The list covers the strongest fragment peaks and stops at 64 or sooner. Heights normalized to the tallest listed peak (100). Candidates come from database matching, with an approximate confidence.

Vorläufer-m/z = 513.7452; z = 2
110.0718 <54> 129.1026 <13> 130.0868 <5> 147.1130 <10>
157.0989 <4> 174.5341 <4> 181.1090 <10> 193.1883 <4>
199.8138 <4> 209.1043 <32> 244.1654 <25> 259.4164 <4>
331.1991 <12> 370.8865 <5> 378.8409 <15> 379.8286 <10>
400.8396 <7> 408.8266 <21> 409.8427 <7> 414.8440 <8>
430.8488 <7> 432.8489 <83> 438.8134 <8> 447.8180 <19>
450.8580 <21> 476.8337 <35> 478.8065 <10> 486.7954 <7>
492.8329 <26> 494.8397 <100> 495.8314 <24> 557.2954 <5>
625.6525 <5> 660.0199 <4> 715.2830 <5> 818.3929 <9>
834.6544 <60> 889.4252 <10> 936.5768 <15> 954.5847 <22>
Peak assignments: 147.1130 (y1 +K); 244.1654 (y2 +P); 331.1991 (y3 +S); 557.2954 (y5 +PE); 818.3929 (y8 +SSS); 889.4252 (y9 +A); 209.1043 (b2 +HA); 129.1026 (y1-H2O); 130.0868 (y1-NH3); 181.1090 (a2); 110.0718 (H immonium)
Leading candidate: HASSSPESPK
P(correct): 0.90
Molecular formula: C42H67N13O17

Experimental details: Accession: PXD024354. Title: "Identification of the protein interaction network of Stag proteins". Source species: Homo sapiens. Digestion of the proteins employed trypsin. Instrument used: Q Exactive. Processing: isotope clusters collapsed and converted to charge 1; other peaks left as measured.